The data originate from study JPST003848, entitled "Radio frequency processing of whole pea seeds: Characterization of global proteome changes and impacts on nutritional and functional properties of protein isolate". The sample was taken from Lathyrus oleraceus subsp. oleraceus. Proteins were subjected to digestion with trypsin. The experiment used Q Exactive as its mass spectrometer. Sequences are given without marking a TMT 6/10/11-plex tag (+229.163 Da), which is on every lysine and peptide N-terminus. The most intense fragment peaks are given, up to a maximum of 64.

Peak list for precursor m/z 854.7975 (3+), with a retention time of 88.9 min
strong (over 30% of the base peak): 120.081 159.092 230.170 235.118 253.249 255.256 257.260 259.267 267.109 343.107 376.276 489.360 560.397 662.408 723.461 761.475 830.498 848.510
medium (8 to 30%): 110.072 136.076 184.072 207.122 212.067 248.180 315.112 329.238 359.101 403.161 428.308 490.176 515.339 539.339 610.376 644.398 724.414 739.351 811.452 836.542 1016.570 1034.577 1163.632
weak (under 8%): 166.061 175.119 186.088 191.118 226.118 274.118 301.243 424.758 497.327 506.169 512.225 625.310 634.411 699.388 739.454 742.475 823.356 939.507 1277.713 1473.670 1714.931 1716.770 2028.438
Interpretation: VVSFVSWELFAEQSNAYK 99%
Formula: C115[13C]8H182N24[15N]2O33
Monoisotopic mass: 2561.3572 Da
Error: +5.3 ppm
Backbone bonds with an ion: 13 of 17
Observed mass: 2561.371 Da
Annotation:
120.08 Imm-F
136.08 Imm-Y
159.09 Imm-W
230.17 cleaved tag
301.24 a1
329.24 b1
376.28 y1
403.16 internal SWE
428.31 b2
497.33 b3-H2O
515.34 b3
539.34 y2
610.38 y3
634.41 a4
644.40 b4-H2O
662.41 b4
724.41 y4
761.48 b5
811.45 y5
830.50 b6-H2O
848.51 b6
939.51 y6
1016.57 b7-H2O
1163.63 b8